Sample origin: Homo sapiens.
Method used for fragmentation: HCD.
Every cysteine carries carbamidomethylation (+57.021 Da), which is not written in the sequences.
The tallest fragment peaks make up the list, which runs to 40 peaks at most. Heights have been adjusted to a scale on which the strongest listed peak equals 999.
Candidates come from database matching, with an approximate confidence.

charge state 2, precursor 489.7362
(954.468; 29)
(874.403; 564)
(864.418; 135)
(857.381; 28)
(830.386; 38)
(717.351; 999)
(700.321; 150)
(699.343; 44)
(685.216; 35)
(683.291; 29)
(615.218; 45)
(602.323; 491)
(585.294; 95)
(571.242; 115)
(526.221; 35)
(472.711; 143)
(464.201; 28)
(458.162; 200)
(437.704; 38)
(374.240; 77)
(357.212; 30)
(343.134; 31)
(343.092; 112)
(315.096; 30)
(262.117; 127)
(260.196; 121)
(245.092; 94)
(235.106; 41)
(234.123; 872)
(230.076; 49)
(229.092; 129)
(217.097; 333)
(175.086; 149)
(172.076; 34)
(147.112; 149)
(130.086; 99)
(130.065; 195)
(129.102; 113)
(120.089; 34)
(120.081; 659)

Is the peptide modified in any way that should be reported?
No reportable modification.

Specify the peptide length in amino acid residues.
8 residues in total.

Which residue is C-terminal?
Lysine, K.

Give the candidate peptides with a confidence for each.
{"NFDNNNIK": "99%"}

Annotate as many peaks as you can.
imm F = 120.081 | y1-H2O = 129.102 | y1-NH3 = 130.086 | y1 = 147.112 | NN internal = 229.092 | DN internal = 230.076 | a2 = 234.123 | b2-NH3 = 245.092 | y2 = 260.196 | b2 = 262.117 | NNN internal = 343.134 | y3-NH3 = 357.212 | y3 = 374.240 | DNNN internal = 458.162 | y5-NH3 = 585.294 | y5 = 602.323 | y6-H2O = 699.343 | y6-NH3 = 700.321 | y6 = 717.351 | y7 = 864.418

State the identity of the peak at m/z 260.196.
The ion at m/z 260.196 is y2, corresponding to the last 2 residues (IK), charge 1+.

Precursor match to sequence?
The m/z should be 489.7356 in theory, so the error is +1.2 ppm.

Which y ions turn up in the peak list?
y1, y2, y3, y5, y6 and y7.

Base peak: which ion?
The ion at m/z 717.351 is y6, corresponding to the last 6 residues (DNNNIK), charge 1+.